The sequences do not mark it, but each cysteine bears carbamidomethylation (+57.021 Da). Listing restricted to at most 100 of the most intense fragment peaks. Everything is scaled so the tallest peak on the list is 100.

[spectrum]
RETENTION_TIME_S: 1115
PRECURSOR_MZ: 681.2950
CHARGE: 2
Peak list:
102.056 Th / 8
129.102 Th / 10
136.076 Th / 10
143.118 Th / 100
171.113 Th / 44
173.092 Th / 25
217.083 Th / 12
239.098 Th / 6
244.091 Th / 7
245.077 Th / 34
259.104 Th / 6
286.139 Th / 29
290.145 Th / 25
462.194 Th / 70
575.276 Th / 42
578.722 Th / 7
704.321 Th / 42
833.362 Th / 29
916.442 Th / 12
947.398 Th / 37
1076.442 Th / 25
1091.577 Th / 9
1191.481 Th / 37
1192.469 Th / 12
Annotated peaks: 290.145 -> y2 | 462.194 -> y4 | 575.276 -> y5 | 704.321 -> y6 | 833.362 -> y7 | 947.398 -> y8 | 1076.442 -> y9 | 1191.481 -> y10 | 171.113 -> b2 | 286.139 -> b3 | 143.118 -> a2 | 217.083 -> internal DE-CO | 244.091 -> internal EN | 245.077 -> internal DE | 102.056 -> E immonium
Candidate: GLDENEELGDRD
Confidence: secure
Modifications: none
Chemical formula: C53H84N16O26
Mass error: +0.9 ppm
Intensity explained: 85%
Cleavages seen: 8 of 11
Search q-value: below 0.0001
Protein: Ribosome maturation factor RimM (rimM, Q9A2B4)
Protein positions: 182-193
Species: Caulobacter vibrioides
Residues whose order the peaks leave open: G1-L2, G9-D10, R11-D12

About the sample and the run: Taxon: Caulobacter vibrioides. Protein cleavage by trypsin. Measured on Q Exactive Plus (HCD).